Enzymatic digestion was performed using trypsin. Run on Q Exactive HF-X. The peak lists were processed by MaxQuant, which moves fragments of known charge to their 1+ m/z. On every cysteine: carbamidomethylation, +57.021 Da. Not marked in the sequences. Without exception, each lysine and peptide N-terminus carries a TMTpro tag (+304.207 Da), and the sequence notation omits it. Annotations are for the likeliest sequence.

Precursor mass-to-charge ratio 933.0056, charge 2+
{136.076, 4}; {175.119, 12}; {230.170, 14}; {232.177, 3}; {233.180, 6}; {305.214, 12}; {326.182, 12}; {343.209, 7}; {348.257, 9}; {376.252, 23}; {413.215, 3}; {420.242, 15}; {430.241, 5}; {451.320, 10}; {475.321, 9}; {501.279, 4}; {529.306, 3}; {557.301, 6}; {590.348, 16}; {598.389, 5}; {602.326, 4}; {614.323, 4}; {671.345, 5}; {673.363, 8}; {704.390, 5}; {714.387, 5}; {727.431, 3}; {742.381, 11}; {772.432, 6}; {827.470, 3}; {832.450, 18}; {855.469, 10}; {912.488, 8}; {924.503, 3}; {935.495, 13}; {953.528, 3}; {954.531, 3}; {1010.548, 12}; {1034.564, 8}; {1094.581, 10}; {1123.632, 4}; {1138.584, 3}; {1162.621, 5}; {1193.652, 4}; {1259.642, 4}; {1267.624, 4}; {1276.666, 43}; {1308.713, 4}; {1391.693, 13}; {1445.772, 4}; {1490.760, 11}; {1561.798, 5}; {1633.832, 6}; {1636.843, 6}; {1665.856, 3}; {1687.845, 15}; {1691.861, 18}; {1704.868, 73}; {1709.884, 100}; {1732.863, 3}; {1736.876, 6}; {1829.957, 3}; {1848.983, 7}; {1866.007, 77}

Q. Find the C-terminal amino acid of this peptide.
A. Lysine, written K.

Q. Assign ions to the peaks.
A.
451.320	y1 +K
598.389	y2 +F
727.431	y3 +E
953.528	y5 +PE
1010.548	y6 +G
1123.632	y7 +L
1308.713	y10 +GGA
1445.772	y11 +H
420.242	b1 +D
557.301	b2 +H
614.323	b3 +G
671.345	b4 +G
742.381	b5 +A
855.469	b6 +L
912.488	b7 +G
1138.584	b9 +PE
1267.624	b10 +E
714.387	y11-H2O^2+
529.306	a2
827.470	a6
924.503	precursor-NH3^2+
305.214	tag ion
954.531	y5 M+1

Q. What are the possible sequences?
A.
#1 DHGGALGPEEFK, probability 99%

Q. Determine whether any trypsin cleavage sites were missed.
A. No missed sites.

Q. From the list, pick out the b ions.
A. b1, b2, b3, b4, b5, b6, b7, b9 and b10.

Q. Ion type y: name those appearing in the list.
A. y1, y2, y3, y5, y6, y7, y10 and y11.